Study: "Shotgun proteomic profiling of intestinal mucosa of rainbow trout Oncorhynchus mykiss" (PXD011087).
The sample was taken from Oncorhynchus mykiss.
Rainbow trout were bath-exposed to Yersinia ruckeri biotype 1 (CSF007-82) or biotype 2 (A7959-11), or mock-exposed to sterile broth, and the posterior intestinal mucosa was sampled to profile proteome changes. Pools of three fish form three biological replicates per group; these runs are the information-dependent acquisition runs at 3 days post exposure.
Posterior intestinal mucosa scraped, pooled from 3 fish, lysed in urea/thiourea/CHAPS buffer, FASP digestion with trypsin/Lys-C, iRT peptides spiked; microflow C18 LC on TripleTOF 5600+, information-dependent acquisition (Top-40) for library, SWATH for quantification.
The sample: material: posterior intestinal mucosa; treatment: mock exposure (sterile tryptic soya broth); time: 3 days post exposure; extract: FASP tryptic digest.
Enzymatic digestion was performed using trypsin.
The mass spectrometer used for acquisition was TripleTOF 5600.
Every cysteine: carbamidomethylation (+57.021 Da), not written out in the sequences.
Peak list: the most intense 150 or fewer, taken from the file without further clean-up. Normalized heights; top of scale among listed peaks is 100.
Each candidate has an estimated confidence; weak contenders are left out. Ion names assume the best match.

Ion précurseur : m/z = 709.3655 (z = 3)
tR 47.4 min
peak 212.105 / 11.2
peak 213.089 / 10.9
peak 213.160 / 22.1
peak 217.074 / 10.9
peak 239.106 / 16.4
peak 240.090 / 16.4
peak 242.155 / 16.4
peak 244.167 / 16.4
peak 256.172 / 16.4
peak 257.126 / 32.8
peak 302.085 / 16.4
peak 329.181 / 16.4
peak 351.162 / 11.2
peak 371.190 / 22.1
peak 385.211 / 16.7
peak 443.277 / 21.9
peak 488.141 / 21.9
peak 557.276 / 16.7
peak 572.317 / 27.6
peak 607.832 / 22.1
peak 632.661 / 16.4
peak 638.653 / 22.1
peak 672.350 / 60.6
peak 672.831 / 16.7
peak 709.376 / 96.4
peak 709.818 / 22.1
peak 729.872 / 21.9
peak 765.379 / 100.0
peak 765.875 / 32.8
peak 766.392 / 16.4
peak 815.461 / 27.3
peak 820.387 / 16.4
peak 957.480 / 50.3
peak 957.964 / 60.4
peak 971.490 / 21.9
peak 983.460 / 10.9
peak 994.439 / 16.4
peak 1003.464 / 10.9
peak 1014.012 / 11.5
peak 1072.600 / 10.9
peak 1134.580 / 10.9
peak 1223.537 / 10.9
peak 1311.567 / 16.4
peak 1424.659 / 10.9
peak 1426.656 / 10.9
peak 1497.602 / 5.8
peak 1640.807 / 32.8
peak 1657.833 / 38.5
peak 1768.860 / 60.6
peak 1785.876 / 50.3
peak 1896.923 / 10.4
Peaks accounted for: 572.32 (y9(2+)), 607.83 (y10(2+)), 672.35 (y11(2+)), 729.87 (y12(2+)), 765.38 (y13(2+)), 1657.83 (y14), 1785.88 (y15), 957.48 (y16(2+)), 638.65 (y16(3+)), 1014.01 (y17(2+)), 213.16 (b2), 983.46 (b9), 1640.81 (y14-NH3), 1768.86 (y15-NH3), 1896.92 (y16-NH3), 1223.54 (b11-H2O), 257.13 (internal-QQ), 765.88 (y13(2+) M+1)
Plausible peptides:
1. VLQQQADEAEERAELLQR - 0.50
2. VLQQQADEAEERAEILQR - 0.50
Neutral mass: 2125.075 Da